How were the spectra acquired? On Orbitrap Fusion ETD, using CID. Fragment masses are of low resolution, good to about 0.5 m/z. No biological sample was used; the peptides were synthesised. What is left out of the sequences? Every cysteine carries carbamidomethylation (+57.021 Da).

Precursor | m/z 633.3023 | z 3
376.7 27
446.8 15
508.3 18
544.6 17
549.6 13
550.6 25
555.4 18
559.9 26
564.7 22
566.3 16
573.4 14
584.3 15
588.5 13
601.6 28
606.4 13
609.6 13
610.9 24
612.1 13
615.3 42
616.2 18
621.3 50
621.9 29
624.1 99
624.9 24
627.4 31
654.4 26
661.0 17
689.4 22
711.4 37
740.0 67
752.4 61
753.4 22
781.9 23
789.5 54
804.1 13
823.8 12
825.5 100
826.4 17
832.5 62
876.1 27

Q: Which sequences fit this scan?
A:
- FSGGQNSTNLPHGHSTTR | firm, 99%

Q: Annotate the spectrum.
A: 610.9 y11++, 654.4 y12++, 711.4 y13++, 804.1 y15++, 832.5 y16++, 876.1 y17++, 621.3 b12++, 752.4 b15-H2O++, 584.3 y5-NH3 or y17+++, 627.4 p-H2O+++

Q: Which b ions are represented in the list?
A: b12.